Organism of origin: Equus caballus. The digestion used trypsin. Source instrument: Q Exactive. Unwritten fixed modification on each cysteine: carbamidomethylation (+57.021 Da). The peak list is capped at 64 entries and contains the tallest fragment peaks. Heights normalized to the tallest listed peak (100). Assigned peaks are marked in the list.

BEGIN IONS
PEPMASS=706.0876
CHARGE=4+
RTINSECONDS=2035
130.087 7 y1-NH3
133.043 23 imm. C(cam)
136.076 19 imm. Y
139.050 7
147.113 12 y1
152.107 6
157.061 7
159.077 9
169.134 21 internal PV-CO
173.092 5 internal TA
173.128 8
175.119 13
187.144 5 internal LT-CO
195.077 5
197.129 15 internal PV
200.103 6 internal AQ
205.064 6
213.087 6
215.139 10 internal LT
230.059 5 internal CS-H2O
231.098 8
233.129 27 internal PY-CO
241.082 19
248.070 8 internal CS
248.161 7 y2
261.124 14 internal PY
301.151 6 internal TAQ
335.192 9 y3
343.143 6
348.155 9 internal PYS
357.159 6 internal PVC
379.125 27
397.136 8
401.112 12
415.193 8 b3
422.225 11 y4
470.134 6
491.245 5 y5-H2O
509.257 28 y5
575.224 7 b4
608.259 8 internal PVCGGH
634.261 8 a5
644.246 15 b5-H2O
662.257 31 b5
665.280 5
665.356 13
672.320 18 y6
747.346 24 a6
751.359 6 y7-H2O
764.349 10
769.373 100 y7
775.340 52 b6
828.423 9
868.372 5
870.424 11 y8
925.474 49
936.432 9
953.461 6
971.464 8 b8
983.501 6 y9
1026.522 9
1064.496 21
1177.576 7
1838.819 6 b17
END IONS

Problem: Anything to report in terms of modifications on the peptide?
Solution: No.

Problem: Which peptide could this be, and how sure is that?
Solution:
1) REECSIPVCGGHGVTAQLTPYSSSTK, near certain

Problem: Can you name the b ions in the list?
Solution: b3, b4, b5, b6, b8 and b17.

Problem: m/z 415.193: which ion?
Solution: The annotation at m/z 415.193 is b3, which stands for the first 3 residues (REE), charge 1+.